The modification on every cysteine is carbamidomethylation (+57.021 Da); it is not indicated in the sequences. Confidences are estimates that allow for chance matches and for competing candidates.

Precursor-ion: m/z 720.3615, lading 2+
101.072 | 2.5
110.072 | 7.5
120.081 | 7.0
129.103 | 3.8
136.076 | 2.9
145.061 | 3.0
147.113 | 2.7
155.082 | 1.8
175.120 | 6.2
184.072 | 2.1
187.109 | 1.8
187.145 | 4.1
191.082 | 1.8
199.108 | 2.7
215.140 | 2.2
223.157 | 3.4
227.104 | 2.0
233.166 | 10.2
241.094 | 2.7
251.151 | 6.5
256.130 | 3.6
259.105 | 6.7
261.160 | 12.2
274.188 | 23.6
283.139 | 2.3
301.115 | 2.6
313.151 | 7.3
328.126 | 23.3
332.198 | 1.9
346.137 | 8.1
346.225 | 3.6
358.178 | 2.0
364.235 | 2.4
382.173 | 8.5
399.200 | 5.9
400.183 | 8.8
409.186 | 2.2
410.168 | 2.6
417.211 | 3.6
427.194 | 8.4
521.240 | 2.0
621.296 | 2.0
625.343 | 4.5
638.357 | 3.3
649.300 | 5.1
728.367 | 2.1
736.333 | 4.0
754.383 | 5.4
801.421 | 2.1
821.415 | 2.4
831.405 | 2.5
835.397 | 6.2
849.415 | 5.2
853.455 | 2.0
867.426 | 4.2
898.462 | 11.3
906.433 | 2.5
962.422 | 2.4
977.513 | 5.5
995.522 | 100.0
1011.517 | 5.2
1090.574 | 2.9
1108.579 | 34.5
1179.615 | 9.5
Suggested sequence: SGNSVPPYYQSLK (almost certain)
Modified residues: none
Formula: C65H98N16O21
Mass error: -0.6 ppm
Neutral mass: 1438.708 Da
Peak assignments:
ion	m/z
Imm-Q	101.072
y1-H2O	129.103
Imm-Y	136.076
b2	145.061
y1	147.113
SV internal	187.109
b3-H2O	241.094
b3	259.105
b4-H2O	328.126
b4	346.137
PPY internal	358.178
b5-H2O	427.194
PPYY internal	521.240
b7-H2O	621.296
y5	638.357
PPYYQ internal	649.300
PPYYQS internal	736.333
y6	801.421
y7	898.462
y8-H2O	977.513
y8	995.522

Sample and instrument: Organism(s): Streptomyces rimosus subsp. rimosus. Peptides were generated by digestion with trypsin. The measurements were made on Q Exactive HF. Where isotope peaks gave a fragment's charge, it was converted to its singly charged m/z.